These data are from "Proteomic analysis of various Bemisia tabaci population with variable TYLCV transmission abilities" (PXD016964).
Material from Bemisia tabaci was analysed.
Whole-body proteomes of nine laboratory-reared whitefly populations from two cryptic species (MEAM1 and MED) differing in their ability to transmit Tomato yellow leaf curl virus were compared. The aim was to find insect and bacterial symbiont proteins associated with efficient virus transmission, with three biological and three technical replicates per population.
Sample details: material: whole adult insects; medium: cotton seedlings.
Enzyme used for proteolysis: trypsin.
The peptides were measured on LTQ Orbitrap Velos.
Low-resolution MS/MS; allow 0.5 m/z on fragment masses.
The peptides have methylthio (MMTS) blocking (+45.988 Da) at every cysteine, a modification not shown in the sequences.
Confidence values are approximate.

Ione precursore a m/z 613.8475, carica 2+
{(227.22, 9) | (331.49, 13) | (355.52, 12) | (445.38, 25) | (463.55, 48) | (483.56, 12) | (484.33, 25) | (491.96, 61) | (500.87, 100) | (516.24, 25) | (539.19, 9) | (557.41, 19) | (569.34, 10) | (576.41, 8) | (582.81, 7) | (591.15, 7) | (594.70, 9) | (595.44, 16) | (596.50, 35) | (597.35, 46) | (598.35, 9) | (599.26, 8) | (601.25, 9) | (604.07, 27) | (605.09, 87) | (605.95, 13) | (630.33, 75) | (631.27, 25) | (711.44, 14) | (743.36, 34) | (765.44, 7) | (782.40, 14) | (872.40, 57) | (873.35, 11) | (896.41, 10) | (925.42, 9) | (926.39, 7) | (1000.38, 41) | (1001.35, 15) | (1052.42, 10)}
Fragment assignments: 445.38 (y4), 516.24 (y5 +A), 630.33 (y6 +N), 743.36 (y7 +L), 872.40 (y8 +E), 1000.38 (y9 +Q), 500.87 (y9 2+), 557.41 (y10 2+ +I), 227.22 (b2 +II), 484.33 (b4 +QE), 597.35 (b5 +L), 711.44 (b6 +N), 782.40 (b7 +A), 896.41 (b8 +N), 1052.42 (b10 +GV), 765.44 (b7-NH3), 569.34 (a5), 605.09 (precursor-H2O 2+), 598.35 (b5 isotope), 631.27 (y6 isotope), 873.35 (y8 isotope), 1001.35 (y9 isotope)
Candidates: {"IIQELNANGVR": 0.99}
Formula: C52H91N17O17
Error: +2.1 ppm
Matched intensity: 68%
Backbone bonds with an ion: 9 of 10
Species: Bemisia tabaci
Order not shown by the fragments: G9-V10